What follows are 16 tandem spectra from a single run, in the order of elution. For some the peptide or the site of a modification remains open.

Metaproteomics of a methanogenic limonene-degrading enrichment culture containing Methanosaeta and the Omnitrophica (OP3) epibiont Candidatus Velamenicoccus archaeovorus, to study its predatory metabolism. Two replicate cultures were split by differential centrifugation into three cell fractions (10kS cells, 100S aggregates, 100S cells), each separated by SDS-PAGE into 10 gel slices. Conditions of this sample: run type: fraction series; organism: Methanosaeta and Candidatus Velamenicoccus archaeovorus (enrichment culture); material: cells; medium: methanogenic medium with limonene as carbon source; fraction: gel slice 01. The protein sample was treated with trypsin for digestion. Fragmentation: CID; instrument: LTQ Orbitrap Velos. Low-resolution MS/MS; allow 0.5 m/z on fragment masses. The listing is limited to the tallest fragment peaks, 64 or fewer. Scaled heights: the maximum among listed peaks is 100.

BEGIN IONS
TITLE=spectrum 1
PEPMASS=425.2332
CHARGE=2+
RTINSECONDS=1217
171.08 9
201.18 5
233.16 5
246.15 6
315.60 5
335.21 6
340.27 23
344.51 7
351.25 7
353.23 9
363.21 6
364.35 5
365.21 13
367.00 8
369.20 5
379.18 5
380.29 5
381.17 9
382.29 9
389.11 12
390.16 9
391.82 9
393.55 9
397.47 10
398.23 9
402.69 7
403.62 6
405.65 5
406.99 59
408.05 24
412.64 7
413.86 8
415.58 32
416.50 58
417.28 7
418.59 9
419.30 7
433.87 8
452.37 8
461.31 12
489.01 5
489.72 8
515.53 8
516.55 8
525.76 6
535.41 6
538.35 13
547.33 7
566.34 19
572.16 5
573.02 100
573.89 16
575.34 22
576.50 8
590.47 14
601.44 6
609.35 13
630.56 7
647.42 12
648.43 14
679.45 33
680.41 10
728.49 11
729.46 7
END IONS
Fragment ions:
ion	m/z
y3 +YNR	452.37
y4 +N	566.34
y5 +I	679.45
y5^2+	340.27
b2 +VA	171.08
b4-17	381.17
precursor-18^2+	416.50
y5 isotope	680.41
Proposed sequence: VAINYNR (80%)

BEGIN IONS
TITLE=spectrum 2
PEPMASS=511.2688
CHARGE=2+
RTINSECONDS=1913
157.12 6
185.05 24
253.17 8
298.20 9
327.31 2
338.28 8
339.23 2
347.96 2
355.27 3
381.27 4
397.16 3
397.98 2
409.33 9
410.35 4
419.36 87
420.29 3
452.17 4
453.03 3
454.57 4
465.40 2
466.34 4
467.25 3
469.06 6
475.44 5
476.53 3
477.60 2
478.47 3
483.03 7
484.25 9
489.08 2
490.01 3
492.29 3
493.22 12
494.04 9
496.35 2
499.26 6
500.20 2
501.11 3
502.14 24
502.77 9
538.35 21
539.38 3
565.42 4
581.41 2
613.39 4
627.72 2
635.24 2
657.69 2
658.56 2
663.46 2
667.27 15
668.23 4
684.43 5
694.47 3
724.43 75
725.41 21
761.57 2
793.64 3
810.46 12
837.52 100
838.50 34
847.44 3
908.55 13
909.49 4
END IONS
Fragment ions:
ion	m/z
y2 +YR	338.28
y3 +A	409.33
y4 +E	538.35
y5 +E	667.27
y6 +G	724.43
y7 +L	837.52
y7^2+	419.36
y8 +A	908.55
b2 +IA	185.05
b3 +L	298.20
b4 +G	355.27
b5 +E	484.25
b6 +E	613.39
b7 +A	684.43
b8 +Y	847.44
b5-18	466.34
precursor-18^2+	502.14
y4 isotope	539.38
y5 isotope	668.23
y6 isotope	725.41
y7 isotope	838.50
y8 isotope	909.49
Proposed sequence: IALGEEAYR (99%)
PTMs: none | Chemical formula: C45H72N12O15 | Precursor error: -0.9 ppm | Order taken from the database: none

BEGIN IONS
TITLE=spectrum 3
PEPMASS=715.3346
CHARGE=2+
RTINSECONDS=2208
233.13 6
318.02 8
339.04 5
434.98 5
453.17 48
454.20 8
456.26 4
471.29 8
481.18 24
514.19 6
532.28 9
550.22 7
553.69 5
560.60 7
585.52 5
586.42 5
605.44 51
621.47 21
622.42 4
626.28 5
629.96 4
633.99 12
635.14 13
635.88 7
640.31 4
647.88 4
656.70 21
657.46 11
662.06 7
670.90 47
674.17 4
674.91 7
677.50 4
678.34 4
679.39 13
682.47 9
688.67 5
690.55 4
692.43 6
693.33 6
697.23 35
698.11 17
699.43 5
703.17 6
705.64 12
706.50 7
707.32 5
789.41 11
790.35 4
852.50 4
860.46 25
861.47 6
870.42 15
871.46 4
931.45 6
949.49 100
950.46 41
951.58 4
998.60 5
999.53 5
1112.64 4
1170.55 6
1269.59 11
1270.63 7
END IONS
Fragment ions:
ion	m/z
y9	949.49
y10 +Y	1112.64
y11^2+ +P	605.44
y12^2+ +G	633.99
b3 +YGP	318.02
b4 +Y	481.18
b7 +PEY	870.42
b8 +K	998.60
b10 +GD	1170.55
b11 +V	1269.59
b12^2+ +A	670.90
y9-18	931.45
a4	453.17
a5	550.22
a6	679.39
b7 isotope	871.46
y9 isotope	950.46
b11 isotope	1270.63
Proposed sequence: YGPYPEYKGDVAA (99%)
PTMs: none | Chemical formula: C67H92N14O21 | Precursor error: -1.0 ppm | Order taken from the database: P5-Y7, G9-D10

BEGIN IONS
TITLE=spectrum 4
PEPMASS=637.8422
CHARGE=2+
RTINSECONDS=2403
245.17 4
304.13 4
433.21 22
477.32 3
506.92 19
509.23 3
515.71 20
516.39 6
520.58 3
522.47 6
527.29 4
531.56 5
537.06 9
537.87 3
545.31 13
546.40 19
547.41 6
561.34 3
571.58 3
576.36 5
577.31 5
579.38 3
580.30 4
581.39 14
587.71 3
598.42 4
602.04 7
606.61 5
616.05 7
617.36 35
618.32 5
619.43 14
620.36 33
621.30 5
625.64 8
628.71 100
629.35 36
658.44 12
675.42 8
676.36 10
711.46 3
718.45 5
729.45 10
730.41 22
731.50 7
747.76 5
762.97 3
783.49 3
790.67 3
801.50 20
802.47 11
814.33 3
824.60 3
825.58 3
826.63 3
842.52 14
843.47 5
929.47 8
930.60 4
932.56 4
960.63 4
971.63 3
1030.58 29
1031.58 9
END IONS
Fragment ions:
ion	m/z
y2 +ER	304.13
y3 +E	433.21
y4 +I	546.40
y5 +A	617.36
y6 +L	730.41
y7 +A	801.50
y8 +Q	929.47
y9 +T	1030.58
y9^2+	515.71
y10^2+ +M	581.39
b2 +IM	245.17
b5 +TQA	545.31
b6 +L	658.44
b7 +A	729.45
b8 +I	842.52
b9 +E	971.63
y7-18	783.49
y9-18^2+	506.92
b5-18	527.29
b7-18	711.46
b8-18	824.60
precursor-18^2+	628.71
y4 isotope	547.41
y5 isotope	618.32
y6 isotope	731.50
y7 isotope	802.47
b8 isotope	843.47
y8 isotope	930.60
y9 isotope	1031.58
Proposed sequence: IMTQALAIEER (99%)
PTMs: none | Chemical formula: C54H95N15O18S | Precursor error: -0.1 ppm | Order taken from the database: E10-R11

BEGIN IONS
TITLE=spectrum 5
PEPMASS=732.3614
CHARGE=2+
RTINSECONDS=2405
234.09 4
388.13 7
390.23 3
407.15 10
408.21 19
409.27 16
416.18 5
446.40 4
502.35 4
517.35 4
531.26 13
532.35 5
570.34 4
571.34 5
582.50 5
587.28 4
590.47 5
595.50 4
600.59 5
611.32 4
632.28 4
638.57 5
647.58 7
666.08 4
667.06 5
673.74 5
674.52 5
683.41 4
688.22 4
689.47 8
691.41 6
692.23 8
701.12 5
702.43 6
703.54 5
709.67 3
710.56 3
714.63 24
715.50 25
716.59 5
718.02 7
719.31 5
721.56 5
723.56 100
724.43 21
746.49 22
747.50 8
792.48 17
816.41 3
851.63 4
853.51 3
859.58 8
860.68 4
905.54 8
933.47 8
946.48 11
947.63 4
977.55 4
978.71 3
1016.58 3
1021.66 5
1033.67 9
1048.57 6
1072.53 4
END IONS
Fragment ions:
ion	m/z
y4	446.40
y5 +A	517.35
y7 +GD	689.47
y8 +G	746.49
y9 +L	859.58
y10 +S	946.48
b3-17	388.13
b5-18	587.28
b11-17	1072.53
precursor-18^2+	723.56
y8 isotope	747.50
y9 isotope	860.68
Proposed sequence: QEM(+15.99)LSLGGDAALSR (99%)
PTMs: oxidation on M3 | Chemical formula: C59H102N18O23S | Precursor error: -0.2 ppm | Order taken from the database: Q1-L4, G8-D9, A11-R14

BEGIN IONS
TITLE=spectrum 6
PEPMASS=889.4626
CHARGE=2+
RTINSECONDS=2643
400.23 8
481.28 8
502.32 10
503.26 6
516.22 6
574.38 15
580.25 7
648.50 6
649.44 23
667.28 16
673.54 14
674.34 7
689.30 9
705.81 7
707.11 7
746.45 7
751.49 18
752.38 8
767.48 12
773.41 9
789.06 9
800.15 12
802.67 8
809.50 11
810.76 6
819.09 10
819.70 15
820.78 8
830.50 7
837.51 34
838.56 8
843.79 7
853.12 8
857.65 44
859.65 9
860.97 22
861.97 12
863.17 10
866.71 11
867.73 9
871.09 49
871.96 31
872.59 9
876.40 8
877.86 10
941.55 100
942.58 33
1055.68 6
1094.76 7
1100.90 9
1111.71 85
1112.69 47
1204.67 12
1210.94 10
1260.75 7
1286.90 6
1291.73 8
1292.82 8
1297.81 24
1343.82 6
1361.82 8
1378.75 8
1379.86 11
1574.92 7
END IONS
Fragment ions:
ion	m/z
y4	400.23
y6 +SS	574.38
y7 +V	673.54
y10 +GPN	941.55
y12 +GL	1111.71
y13 +V	1210.94
y14 +S	1297.81
y16^2+ +GM(+15.99)	751.49
b4	481.28
b6 +SV	667.28
b8 +GL	837.51
b12	1204.67
b13 +S	1291.73
b14 +S	1378.75
b16 +PV	1574.92
y12-17	1094.76
b14-17	1361.82
a8	809.50
b6-18 or y14^2+	649.44
b8 isotope	838.56
y10 isotope	942.58
y12 isotope	1112.69
Proposed sequence: LYGM(+15.99)SVGLGPNVSSPVGK (99%)
PTMs: oxidation on M4 | Chemical formula: C78H128N20O25S | Precursor error: +1.5 ppm | Order taken from the database: L1-Y2, G3-M4, G7-L8, G9-N11, P15-V16, G17-K18

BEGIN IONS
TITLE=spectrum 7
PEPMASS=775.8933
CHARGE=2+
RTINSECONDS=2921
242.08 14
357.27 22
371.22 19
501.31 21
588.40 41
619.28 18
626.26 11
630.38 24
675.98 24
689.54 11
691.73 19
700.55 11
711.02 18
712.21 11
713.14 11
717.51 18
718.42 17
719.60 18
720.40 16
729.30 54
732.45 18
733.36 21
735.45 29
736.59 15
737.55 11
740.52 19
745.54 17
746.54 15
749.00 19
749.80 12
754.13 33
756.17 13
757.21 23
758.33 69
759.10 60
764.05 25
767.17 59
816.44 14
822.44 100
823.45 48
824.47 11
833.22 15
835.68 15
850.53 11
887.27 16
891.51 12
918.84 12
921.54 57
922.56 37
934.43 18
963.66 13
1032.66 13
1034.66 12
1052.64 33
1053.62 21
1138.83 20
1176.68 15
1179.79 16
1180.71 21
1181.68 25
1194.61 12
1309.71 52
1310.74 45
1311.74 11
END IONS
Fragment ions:
ion	m/z
y3 +PLK	357.27
y5 +GS	501.31
y6 +S	588.40
y7 +F	735.45
y8 +S	822.44
y9 +V	921.54
y10 +M	1052.64
y11 +Q	1180.71
y12 +E	1309.71
y13^2+ +Q	719.60
b3 +LQE	371.22
b5 +QM	630.38
b6 +V	729.30
b7 +S	816.44
b11	1194.61
precursor-18^2+	767.17
y7 isotope	736.59
y8 isotope	823.45
y9 isotope	922.56
y10 isotope	1053.62
y12 isotope	1310.74
Proposed sequence: LQEQMVSFSGSPLK (90%)
PTMs: none | Chemical formula: C68H111N17O22S | Precursor error: -5.8 ppm | Order taken from the database: G10-S11, P12-K14

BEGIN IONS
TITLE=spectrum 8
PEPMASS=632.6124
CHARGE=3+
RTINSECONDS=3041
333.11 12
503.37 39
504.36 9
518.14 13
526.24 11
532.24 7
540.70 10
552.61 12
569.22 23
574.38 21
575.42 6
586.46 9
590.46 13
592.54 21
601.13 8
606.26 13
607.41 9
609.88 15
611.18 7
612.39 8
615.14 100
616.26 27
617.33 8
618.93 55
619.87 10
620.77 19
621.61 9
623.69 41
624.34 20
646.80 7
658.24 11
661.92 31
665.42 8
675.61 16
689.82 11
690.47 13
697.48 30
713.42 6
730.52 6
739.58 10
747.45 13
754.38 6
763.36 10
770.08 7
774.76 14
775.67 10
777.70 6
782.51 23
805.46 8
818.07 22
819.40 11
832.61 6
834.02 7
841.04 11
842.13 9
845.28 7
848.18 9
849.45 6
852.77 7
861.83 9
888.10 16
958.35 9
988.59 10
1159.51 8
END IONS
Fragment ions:
ion	m/z
y3 +ASR	333.11
y5 +GL	503.37
y6 +A	574.38
y10^2+	526.24
y13^2+ +PDD	689.82
y14^2+ +D	747.45
b5	518.14
b6 +P	615.14
b8 +DD	845.28
b9 +I	958.35
b11 +SN	1159.51
b12^2+ +Y	661.92
b13^2+ +A	697.48
b15^2+ +GL	782.51
b16^2+ +A	818.07
b17^2+ +S	861.83
y5 isotope	504.36
y6 isotope	575.42
b6 isotope	616.26
Proposed sequence: SDAEDPDDISNYAGLASR (99%)
PTMs: none | Chemical formula: C77H118N22O34 | Precursor error: -1.4 ppm | Order taken from the database: S1-E4, S10-N11, G14-L15

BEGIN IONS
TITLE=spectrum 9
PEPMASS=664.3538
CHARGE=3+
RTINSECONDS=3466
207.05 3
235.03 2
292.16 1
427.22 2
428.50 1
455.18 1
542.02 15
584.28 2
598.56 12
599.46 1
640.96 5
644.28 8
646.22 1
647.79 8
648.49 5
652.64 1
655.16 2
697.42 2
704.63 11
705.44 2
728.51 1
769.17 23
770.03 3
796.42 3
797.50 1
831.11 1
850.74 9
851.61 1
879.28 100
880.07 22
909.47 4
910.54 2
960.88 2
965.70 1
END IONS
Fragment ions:
ion	m/z
y9^2+	542.02
y10^2+ +L	598.56
y11^2+ +V	647.79
y12^2+ +L	704.63
y13^2+ +E	769.17
y15^2+ +GY	879.28
y16^3+ +Y	640.96
b3 +AYG	292.16
b5 +YE	584.28
b6 +L	697.42
b7 +V	796.42
b8 +L	909.47
a2	207.05
a4	427.22
y14^2+ or b15-18^2+	850.74
b7 isotope	797.50
b8 isotope	910.54
Proposed sequence: AYGYELVLPEKPDEIVR (99%)
PTMs: none | Chemical formula: C92H143N21O28 | Precursor error: -0.8 ppm | Order taken from the database: P9-R17

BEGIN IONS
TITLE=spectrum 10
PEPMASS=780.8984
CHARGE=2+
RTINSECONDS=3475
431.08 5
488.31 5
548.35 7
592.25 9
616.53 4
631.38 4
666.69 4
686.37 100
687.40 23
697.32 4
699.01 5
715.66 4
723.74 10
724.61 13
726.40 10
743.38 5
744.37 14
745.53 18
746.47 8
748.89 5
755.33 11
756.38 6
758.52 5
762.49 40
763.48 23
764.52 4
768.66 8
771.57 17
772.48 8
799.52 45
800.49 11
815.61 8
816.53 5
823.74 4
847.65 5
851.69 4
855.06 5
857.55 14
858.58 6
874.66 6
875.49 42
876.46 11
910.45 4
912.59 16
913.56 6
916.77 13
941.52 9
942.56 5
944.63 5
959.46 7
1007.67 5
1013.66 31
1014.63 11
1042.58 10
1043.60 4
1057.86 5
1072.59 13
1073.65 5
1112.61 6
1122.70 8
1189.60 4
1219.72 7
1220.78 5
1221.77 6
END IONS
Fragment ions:
ion	m/z
y7	686.37
y8 +I	799.52
y9 +L	912.59
y10 +T	1013.66
y11 +V	1112.61
b5	548.35
b7 +TL	762.49
b8 +I	875.49
b6-18	631.38
b7-18	744.37
b8-18	857.55
y7 isotope	687.40
b7 isotope	763.48
y8 isotope	800.49
b8-18 isotope	858.58
b8 isotope	876.46
y9 isotope	913.56
y10 isotope	1014.63
Proposed sequence: EGFDVTLIPDNAAAK (90%)
PTMs: none | Chemical formula: C69H109N17O24 | Precursor error: -0.6 ppm | Order taken from the database: E1-D4, P9-K15

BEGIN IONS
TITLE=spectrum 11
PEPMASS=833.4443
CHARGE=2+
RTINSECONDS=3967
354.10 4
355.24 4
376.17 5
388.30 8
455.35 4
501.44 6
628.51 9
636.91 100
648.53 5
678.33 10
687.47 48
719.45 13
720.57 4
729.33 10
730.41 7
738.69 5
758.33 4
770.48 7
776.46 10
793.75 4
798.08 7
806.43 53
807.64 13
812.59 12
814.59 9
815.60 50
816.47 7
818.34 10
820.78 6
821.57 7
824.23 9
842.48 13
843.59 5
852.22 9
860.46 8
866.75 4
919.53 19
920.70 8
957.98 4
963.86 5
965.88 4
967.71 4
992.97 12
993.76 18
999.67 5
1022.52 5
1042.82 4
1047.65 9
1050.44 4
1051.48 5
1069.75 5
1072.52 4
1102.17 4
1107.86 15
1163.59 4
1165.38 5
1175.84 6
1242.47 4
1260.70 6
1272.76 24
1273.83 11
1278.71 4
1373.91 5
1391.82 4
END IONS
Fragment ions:
ion	m/z
y3 +LQK	388.30
y4 +I	501.44
y5 +F	648.53
y6 +A	719.45
y7 +S	806.43
y8 +I	919.53
y9 +Q	1047.65
y10 +Q	1175.84
y11 +P	1272.76
y11^2+	636.91
y12^2+ +T	687.47
b7	860.46
b11	1278.71
b12 +L	1391.82
b3-18	376.17
b6-18	729.33
b7-18	842.48
b11-18	1260.70
precursor-18^2+	824.23
y6 isotope	720.57
b7-18 isotope	843.59
y8 isotope	920.70
y11 isotope	1273.83
Proposed sequence: EYTPQQISAFILQK (99%)
PTMs: none | Chemical formula: C77H120N18O23 | Precursor error: -2.0 ppm | Order taken from the database: E1-Y2, Q13-K14

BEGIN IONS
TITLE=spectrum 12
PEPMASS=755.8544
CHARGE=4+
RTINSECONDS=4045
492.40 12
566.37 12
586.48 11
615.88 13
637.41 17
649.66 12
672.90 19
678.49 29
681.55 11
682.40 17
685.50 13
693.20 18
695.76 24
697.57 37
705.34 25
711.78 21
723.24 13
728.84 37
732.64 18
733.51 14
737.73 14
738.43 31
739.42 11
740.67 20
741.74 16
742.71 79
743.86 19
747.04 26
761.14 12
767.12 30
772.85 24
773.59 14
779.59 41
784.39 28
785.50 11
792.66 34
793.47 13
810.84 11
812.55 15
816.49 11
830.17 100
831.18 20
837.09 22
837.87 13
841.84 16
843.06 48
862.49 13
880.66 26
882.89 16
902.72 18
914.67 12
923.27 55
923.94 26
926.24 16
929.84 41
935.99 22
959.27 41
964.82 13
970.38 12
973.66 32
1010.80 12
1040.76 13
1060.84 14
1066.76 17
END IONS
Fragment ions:
ion	m/z
y13^2+	728.84
y14^2+ +T	779.59
y15^2+ +T	830.17
y16^2+ +W	923.27
y17^2+ +T	973.66
y18^2+ +W	1066.76
b6	705.34
b7-18	784.39
b7-18 isotope	785.50
Proposed sequence: TDFINNPSWTWTTTEQDIGSHTIEAR (90%)
PTMs: none | Chemical formula: C132H194N36O46 | Precursor error: -2.1 ppm | Order taken from the database: T1-N6, P7-S8, T14-R26

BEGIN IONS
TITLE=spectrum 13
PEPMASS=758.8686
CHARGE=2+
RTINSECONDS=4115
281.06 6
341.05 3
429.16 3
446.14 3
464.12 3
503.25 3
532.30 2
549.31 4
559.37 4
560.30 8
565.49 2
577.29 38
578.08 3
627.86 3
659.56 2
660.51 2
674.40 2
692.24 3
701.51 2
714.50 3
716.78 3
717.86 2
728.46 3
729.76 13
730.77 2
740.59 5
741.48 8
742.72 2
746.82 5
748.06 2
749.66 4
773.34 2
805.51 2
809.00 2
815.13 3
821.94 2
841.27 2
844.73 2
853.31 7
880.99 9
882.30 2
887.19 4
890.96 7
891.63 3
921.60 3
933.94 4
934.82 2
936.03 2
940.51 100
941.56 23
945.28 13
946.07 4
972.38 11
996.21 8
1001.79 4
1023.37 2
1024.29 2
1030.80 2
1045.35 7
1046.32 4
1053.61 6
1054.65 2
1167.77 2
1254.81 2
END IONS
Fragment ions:
ion	m/z
y6	728.46
y8 +PD	940.51
y9 +I	1053.61
y10 +N	1167.77
y11 +S	1254.81
y11^2+	627.86
b4	464.12
b5 +I	577.29
b6 +P	674.40
b9 +DYA	1023.37
b4-18	446.14
b5-18	559.37
b5-17	560.30
a5	549.31
y8 isotope	941.56
b9 isotope	1024.29
y9 isotope	1054.65
Proposed sequence: DFSNIPDYAFSLK (99%)
PTMs: none | Chemical formula: C71H101N15O22 | Precursor error: -1.3 ppm | Order taken from the database: D1-F2, Y8-A9, F10-K13

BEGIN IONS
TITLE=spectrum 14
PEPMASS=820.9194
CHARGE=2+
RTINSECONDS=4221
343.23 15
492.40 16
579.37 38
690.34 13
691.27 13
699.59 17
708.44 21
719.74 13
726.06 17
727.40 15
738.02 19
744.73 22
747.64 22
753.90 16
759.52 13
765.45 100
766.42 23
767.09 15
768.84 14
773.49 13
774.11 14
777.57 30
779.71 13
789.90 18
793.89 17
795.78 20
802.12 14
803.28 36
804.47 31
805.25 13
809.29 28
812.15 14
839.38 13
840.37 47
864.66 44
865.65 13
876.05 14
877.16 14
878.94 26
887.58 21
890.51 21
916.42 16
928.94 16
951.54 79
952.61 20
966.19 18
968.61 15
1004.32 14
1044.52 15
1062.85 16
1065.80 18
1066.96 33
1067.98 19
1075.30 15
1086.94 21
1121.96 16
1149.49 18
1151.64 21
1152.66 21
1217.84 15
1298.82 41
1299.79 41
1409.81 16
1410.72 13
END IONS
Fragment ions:
ion	m/z
y4	492.40
y5 +S	579.37
y6 +E	708.44
y7 +G	765.45
y8 +V	864.66
y9 +S	951.54
y11 +SL	1151.64
y12 +F	1298.82
y13^2+ +V	699.59
b3 +NEV	343.23
b6 +FSL	690.34
b7 +S	777.57
b11	1149.49
b13 +FL	1409.81
b7-18	759.52
b9-17	916.42
b10-18	1044.52
precursor-18^2+	812.15
y7 isotope	766.42
y8 isotope	865.65
y9 isotope	952.61
y12 isotope	1299.79
b13 isotope	1410.72
Proposed sequence: NEVFSLSVGESFLGR (99%)
PTMs: none | Chemical formula: C73H113N19O24 | Precursor error: +2.2 ppm | Order taken from the database: N1-E2, S5-L6, F12-L13, G14-R15

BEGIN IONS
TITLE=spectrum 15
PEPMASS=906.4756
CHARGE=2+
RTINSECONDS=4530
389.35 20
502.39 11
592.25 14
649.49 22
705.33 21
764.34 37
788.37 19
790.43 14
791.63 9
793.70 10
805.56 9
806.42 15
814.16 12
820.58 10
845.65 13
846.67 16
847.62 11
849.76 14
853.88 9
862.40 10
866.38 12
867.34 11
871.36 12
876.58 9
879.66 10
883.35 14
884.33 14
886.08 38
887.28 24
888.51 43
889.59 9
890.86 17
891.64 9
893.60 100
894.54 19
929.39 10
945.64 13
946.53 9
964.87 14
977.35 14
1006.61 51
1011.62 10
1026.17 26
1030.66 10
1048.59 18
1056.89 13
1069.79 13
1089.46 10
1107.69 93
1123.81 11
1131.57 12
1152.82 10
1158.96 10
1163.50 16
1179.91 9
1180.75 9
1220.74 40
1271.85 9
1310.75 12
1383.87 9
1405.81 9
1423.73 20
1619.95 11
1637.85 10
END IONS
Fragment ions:
ion	m/z
y3 +TIR	389.35
y4 +L	502.39
y5 +F	649.49
y6 +D	764.34
y7 +E	893.60
y8 +L	1006.61
y9 +T	1107.69
y10 +L	1220.74
y11 +Y	1383.87
b5	592.25
b6 +L	705.33
b7 +T	806.42
b9 +LE	1048.59
b10 +D	1163.50
b11 +F	1310.75
b12 +L	1423.73
b14 +TI	1637.85
b7-18	788.37
b9-18	1030.66
b12-18	1405.81
b14-18	1619.95
y7 isotope	894.54
Proposed sequence: LAEDYLTLEDFLTIR (99%)
PTMs: none | Chemical formula: C83H130N18O27 | Precursor error: +0.8 ppm | Order taken from the database: L1-D4, T13-I14

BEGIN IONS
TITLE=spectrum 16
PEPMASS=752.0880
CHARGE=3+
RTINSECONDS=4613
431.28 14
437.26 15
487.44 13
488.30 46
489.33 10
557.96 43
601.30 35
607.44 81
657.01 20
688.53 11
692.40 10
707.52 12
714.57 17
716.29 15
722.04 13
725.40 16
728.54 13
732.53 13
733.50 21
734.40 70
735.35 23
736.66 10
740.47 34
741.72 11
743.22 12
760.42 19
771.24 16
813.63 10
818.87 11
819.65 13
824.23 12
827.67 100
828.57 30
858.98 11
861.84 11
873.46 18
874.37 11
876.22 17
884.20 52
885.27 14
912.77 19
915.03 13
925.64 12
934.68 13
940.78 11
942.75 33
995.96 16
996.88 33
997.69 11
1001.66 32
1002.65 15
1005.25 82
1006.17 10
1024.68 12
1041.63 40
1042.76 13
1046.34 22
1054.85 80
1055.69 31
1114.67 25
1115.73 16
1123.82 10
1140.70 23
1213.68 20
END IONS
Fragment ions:
ion	m/z
y4	431.28
y5 +G	488.30
y6 +I	601.30
y7 +L	714.57
y8 +N	828.57
y9 +N	942.75
y10 +V	1041.63
y11 +V	1140.70
b7	760.42
b8 +L	873.46
b9 +Q	1001.66
b10 +I	1114.67
b10^2+	557.96
b11 +V	1213.68
b11^2+	607.44
b12^2+ +V	657.01
b14^2+ +NN	771.24
b15^2+ +L	827.67
b16^2+ +I	884.20
b17^2+ +G	912.77
b19^2+ +NA	1005.25
b20^2+ +V	1054.85
y5 isotope	489.33
b8 isotope	874.37
b9 isotope	1002.65
y10 isotope	1042.76
b10 isotope	1115.73
Proposed sequence: VM(+15.99)ADVDLLQIVVNNLIGNAVK (99%)
PTMs: oxidation on M2 | Chemical formula: C99H172N26O31S | Precursor error: +0.8 ppm | Order taken from the database: V1-L7, N18-A19